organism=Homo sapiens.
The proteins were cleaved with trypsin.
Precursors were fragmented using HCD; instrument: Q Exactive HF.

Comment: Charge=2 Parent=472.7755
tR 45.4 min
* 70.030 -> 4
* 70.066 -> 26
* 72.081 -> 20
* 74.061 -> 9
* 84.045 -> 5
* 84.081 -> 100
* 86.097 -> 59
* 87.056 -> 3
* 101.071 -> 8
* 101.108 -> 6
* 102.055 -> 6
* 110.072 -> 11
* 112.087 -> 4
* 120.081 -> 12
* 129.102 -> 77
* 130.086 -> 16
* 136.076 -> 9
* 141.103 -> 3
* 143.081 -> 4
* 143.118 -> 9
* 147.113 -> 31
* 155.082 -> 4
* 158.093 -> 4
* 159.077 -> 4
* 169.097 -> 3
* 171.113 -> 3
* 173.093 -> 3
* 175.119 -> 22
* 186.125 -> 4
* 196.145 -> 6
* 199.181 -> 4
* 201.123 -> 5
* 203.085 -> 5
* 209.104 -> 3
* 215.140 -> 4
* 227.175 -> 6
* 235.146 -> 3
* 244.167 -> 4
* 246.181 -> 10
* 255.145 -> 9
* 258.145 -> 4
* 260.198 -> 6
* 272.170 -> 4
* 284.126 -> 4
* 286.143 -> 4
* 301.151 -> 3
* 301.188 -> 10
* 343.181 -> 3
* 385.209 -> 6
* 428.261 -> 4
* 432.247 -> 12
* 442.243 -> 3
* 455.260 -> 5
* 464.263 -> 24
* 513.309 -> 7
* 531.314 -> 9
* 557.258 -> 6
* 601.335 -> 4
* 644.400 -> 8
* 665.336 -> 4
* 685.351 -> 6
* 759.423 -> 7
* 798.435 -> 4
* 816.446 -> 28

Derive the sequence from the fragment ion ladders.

The neutral mass of the precursor (m/z 472.7755, 2+) is 943.536 Da.

y series | from C-terminus | start H2O + H+ (19.018):
y1 147.113: +128.095 = K
y2 260.198: +113.085 = L/I
y3 432.247: +172.049 = D(+57.02)
y4 531.314: +99.067 = V
y5 644.400: +113.086 = L/I
y6 759.423: +115.023 = D
y7 816.446: +57.023 = G
MH+ - last y ion: 128.10 = K

From a start of one proton (1.007), the b ions read from the N-terminal end:
b2 186.125: +185.118 = a gap that may be G + K (this step gives no order)
b3 301.151: +115.026 = D
b5 513.309: +212.158 = a gap that may be L/I + V (this step gives no order)
b6 685.351: +172.042 = D(+57.02)
b7 798.435: +113.084 = L/I
The gap from the last b ion to the whole peptide (MH+, less water) is 128.10, which corresponds to K

The matched peptide reads KGDIVD(+57.02)IK and has a calculated mass of 943.534 Da. These steps cannot tell L from I.

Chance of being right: 0.90
Peaks accounted for: 147.113 y_1 +K, 260.198 y_2 +I, 432.247 y_3 +D(+57.02), 531.314 y_4 +V, 644.400 y_5 +I, 759.423 y_6 +D, 816.446 y_7 +G, 186.125 b_2 +KG, 301.151 b_3 +D, 513.309 b_5 +IV, 685.351 b_6 +D(+57.02), 343.181 b_6++, 798.435 b_7 +I, 129.102 y_1-H2O, 130.086 y_1-NH3, 169.097 b_2-NH3, 284.126 b_3-NH3, 101.108 a_1, 464.263 precursor-NH3++, 385.209 int IVD(+57.02), 72.081 Imm-V, 84.081 Imm-K-NH3, 86.097 Imm-L/I